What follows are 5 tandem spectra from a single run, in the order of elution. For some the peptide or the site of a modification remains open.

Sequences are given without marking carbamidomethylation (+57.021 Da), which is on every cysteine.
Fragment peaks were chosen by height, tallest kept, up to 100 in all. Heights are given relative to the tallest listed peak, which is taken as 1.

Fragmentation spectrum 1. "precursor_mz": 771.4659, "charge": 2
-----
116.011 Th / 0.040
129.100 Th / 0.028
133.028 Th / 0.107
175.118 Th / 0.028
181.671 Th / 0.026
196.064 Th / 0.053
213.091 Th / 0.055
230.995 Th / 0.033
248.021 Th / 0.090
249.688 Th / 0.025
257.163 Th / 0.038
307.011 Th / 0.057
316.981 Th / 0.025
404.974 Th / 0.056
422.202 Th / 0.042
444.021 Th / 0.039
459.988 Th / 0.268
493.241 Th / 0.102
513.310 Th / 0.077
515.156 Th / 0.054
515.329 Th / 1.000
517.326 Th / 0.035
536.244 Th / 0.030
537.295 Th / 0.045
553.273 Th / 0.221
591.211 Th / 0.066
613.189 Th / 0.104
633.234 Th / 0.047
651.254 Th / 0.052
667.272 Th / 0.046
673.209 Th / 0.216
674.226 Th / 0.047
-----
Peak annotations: -
Best hit: unidentified
Neutral mass: 1540.917 Da

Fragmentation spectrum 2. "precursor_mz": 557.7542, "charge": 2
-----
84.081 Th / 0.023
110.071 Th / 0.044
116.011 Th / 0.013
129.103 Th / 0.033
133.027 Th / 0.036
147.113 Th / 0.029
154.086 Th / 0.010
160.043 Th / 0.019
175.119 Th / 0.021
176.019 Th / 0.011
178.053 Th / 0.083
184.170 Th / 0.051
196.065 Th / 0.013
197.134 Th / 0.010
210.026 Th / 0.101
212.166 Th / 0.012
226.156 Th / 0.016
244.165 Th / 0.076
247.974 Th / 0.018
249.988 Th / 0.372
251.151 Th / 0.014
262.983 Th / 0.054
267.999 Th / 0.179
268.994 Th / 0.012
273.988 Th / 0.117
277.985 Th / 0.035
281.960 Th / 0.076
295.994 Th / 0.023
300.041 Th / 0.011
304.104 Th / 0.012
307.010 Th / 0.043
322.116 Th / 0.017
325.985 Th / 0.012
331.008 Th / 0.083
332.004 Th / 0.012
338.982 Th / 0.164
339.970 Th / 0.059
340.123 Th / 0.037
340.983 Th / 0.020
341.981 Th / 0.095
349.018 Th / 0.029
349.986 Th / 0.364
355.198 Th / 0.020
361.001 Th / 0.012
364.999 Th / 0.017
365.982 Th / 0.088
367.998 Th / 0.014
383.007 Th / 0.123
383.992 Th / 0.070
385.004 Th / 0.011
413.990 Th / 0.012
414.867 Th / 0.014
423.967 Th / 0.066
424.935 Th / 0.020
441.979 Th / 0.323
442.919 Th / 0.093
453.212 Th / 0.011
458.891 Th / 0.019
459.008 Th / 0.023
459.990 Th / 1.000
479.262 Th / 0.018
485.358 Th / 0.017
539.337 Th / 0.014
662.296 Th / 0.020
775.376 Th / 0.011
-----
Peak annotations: y1 = 147.11, y2 = 244.17, y6 = 662.30, y7 = 775.38, b3 = 340.12, b4 = 453.21, y1-H2O = 129.10, y2-H2O = 226.16, y3-H2O = 355.20, b3-H2O = 322.12, imm(K-NH3) = 84.08, imm(H) = 110.07
Best hit: DSHLSSDEPK
ID confidence: 40%
Neutral mass: 1113.494 Da

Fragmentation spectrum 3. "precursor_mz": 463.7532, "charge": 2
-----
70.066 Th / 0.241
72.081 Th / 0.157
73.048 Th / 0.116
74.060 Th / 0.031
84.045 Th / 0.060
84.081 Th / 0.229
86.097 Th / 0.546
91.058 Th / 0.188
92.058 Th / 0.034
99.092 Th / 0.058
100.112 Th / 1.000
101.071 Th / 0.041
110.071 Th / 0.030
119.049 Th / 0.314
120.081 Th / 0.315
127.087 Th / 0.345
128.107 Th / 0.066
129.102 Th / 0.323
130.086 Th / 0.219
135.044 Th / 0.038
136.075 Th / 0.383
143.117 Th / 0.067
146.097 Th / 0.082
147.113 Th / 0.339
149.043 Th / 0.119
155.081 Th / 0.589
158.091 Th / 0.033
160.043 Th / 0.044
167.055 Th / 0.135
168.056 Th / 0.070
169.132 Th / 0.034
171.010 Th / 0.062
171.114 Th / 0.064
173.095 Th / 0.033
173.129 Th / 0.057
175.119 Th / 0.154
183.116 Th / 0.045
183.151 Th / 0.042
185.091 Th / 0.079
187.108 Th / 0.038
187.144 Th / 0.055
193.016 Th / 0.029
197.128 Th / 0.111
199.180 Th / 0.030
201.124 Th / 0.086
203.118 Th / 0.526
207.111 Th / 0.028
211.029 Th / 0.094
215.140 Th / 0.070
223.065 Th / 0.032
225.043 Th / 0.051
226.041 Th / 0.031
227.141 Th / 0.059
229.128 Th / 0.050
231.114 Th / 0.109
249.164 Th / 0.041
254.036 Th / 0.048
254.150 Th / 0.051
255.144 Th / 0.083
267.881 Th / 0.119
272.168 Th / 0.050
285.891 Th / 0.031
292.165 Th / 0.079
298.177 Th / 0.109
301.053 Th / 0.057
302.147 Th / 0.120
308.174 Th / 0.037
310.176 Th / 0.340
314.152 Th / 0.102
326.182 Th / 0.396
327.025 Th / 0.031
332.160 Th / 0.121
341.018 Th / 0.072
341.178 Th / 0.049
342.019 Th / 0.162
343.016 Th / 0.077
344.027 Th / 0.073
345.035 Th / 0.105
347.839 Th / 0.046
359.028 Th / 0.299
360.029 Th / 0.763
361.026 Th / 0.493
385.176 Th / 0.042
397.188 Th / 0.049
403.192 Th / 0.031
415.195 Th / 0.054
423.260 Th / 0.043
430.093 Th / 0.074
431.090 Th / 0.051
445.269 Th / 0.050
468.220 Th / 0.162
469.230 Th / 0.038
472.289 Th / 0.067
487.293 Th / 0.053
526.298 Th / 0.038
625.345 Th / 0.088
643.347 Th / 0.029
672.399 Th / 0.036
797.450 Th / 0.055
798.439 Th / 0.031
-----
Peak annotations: y1 = 147.11, y2 = 310.18, y3 = 423.26, y5 = 625.35, b2 = 155.08, b3 = 302.15, b4 = 403.19, y1-H2O = 129.10, y1-NH3 = 130.09, y2-H2O = 292.17, a1 = 70.07, a2 = 127.09, imm(T) = 74.06, imm(K-NH3) = 84.08, imm(L/I) = 86.10, imm(F) = 120.08, imm(Y) = 136.08
Best hit: (+26)-AGFTTIYK
ID confidence: 85%
Calculated mass: 925.4909 Da | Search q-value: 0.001 | Taxon: Mus musculus | Neutral mass: 925.492 Da

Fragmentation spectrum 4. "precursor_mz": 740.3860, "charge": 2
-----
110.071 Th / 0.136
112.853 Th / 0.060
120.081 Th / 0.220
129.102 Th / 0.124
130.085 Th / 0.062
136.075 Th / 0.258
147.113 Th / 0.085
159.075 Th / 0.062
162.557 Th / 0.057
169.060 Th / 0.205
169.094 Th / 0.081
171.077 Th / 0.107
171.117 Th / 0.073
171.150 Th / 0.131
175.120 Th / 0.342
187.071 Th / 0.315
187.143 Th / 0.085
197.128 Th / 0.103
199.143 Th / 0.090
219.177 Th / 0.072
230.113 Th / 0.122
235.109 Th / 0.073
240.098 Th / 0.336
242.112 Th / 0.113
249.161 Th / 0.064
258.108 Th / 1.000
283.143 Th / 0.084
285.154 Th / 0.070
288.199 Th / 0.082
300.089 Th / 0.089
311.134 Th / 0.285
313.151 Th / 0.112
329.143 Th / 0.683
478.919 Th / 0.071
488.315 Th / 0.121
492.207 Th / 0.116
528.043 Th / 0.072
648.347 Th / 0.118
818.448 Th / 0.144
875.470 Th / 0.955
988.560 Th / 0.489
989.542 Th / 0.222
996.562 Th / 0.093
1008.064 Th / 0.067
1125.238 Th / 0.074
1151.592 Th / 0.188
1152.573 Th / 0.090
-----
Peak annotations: y1 = 175.12, y2 = 288.20, y4 = 488.32, y5 = 648.35, y7 = 818.45, y8 = 875.47, y9 = 988.56, b2 = 187.07, b3 = 258.11, b4 = 329.14, b5 = 492.21, b2-H2O = 169.06, b3-H2O = 240.10, b4-H2O = 311.13, a2 = 159.08, a3 = 230.11, internal AY = 235.11, imm(Y) = 136.08
Best hit: (ac)-SGAAYIGGICSLLR
ID confidence: 85%
Molecular formula: C64H106N18O20S | Calculated mass: 1478.7551 Da | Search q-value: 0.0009 | Taxon: Mus musculus | Neutral mass: 1478.757 Da

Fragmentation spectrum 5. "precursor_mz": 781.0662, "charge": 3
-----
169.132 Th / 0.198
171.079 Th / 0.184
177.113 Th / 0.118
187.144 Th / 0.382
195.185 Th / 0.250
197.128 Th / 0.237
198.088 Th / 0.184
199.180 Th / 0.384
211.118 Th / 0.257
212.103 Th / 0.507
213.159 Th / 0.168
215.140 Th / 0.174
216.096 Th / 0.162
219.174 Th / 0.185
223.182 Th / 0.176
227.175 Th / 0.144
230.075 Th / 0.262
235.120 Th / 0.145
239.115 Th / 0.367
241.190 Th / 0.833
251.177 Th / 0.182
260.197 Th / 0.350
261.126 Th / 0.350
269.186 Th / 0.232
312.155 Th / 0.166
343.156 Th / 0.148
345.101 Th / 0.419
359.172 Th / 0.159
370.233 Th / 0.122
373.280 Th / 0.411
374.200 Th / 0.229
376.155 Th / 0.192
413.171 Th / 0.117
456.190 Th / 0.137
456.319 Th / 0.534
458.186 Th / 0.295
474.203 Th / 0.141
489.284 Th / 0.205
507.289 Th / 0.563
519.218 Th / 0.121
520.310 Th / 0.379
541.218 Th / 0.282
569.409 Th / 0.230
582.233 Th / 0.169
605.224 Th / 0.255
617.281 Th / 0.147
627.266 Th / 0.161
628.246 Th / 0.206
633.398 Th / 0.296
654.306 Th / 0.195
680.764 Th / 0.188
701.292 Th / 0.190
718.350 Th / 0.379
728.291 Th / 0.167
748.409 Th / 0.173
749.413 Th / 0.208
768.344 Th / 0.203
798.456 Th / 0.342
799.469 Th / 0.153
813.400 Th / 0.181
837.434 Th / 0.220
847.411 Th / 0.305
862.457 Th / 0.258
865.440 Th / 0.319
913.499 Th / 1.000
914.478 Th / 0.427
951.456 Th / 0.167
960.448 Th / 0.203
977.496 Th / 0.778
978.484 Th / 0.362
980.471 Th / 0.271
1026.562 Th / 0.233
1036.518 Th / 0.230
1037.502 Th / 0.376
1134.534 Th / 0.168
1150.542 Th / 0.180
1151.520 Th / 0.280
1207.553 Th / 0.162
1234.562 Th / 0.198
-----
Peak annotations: y2 = 260.20, y3 = 373.28, y3^2+ = 187.14, y4 = 520.31, y5 = 633.40, y7 = 862.46, y8 = 977.50, b2 = 269.19, b3 = 370.23, b4 = 507.29, b7 = 865.44, b9 = 1036.52, b10 = 1150.54, y4-CH4SO = 456.32, y8-CH4SO = 913.50, b2-H2O = 251.18, b4-H2O = 489.28, b11-NH3 = 1234.56, a2 = 241.19, internal DND = 345.10, internal PNF = 359.17, internal DIM(ox) = 376.16, internal LDND = 458.19
Best hit: (ac)-IITHPNFNGNTLDNDIM(ox)LIK
ID confidence: 80%
Neutral mass: 2340.177 Da

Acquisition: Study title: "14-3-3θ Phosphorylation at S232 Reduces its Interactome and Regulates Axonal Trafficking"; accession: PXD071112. The material is from Mus musculus. The peptides come from proteins digested with trypsin. Instrument = LTQ Orbitrap Velos; fragmentation = HCD.